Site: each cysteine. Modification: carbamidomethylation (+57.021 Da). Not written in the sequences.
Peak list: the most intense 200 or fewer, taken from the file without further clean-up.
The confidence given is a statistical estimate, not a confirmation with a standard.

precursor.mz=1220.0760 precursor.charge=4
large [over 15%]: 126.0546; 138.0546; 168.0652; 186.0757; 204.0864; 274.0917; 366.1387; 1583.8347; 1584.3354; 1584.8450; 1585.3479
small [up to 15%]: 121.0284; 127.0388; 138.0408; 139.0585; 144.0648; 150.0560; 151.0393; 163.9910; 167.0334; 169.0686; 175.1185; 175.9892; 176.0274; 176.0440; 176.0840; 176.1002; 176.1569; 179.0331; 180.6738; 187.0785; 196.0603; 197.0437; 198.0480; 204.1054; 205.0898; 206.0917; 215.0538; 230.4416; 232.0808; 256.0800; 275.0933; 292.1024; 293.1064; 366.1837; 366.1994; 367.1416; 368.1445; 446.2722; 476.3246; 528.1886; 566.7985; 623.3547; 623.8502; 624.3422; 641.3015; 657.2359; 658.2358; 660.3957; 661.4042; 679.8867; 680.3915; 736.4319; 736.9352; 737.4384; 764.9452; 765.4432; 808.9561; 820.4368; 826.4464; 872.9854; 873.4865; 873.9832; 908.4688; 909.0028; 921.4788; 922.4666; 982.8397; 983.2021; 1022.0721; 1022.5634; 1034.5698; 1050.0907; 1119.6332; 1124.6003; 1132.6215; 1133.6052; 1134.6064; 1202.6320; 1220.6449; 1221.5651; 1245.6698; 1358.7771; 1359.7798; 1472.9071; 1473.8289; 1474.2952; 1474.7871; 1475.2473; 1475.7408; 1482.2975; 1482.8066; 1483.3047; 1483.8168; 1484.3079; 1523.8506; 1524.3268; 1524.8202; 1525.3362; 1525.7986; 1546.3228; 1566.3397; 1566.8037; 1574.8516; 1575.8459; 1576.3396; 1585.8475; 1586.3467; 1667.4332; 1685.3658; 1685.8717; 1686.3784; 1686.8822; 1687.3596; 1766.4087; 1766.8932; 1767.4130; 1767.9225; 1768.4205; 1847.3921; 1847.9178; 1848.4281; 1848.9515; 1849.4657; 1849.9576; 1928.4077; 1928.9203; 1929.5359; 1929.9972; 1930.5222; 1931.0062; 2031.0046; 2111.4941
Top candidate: LSLHRPALEDLLLGSEAN[Glycan:HexNAc4Hex5NeuAc1]LTCTLTGLR (highly likely, 90%)
Mods: an N-glycan of composition HexNAc4Hex5NeuAc1 on N18
Molecular formula: C201H338N42O94S
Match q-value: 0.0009
Stretches of unproven order: L1-D10, S15-E16, A17-N18, T22-L23, T24-L26
Ions assigned: 138.0546 (HexNAc fragment oxonium); 204.0864 (HexNAc oxonium); 366.1387 (HexHexNAc oxonium); 168.0652 (HexNAc-2H2O oxonium); 1584.3354 (Y1++ 13C); 1584.8450 (Y1++ 13C2); 274.0917 (NeuAc-H2O oxonium); 1585.3479 (Y1++ 13C3); 1583.8347 (Y1++); 186.0757 (HexNAc-H2O oxonium); 367.1416 (HexHexNAc oxonium 13C); 1482.8066 (Y0++ 13C); 292.1024 (NeuAc oxonium); 205.0898 (HexNAc oxonium 13C); 139.0585 (HexNAc fragment oxonium 13C); 1929.9972 (y18-NH3); 1686.3784 (Y2++ 13C2); 1483.3047 (Y0++ 13C2); 144.0648 (HexNAc fragment oxonium); 1132.6215 (b10); 623.3547 (b11++); 169.0686 (HexNAc-2H2O oxonium 13C); 1685.8717 (Y2++ 13C); 528.1886 (Hex2HexNAc oxonium); 1686.8822 (Y2++ 13C3); 680.3915 (b12++ 13C); 1482.2975 (Y0++); 679.8867 (b12++); 275.0933 (NeuAc-H2O oxonium 13C); 657.2359 (HexHexNAcNeuAc oxonium); 1483.8168 (Y0++ 13C3); 921.4788 (y8); 1685.3658 (Y2++); 1766.4087 (Y3++); 368.1445 (HexHexNAc oxonium 13C2); 446.2722 (y4); 736.9352 (b13++ 13C); 175.1185 (y1); 293.1064 (NeuAc oxonium 13C); 1202.6320 (y11-NH3); 187.0785 (HexNAc-H2O oxonium 13C); 820.4368 (y7); 764.9452 (b14++); 1034.5698 (y9); 872.9854 (b16++); 873.9832 (b16++ 13C2); 765.4432 (b14++ 13C); 1022.0721 (b19++); 1931.0062 (y18-NH3 13C); 658.2358 (HexHexNAcNeuAc oxonium 13C); 736.4319 (b13++); 737.4384 (b13++ 13C2); 660.3957 (y6); 206.0917 (HexNAc oxonium 13C2); 873.4865 (b16++ 13C)

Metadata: Organism: Homo sapiens. Enzyme: trypsin. Measured on LTQ Orbitrap Elite (HCD).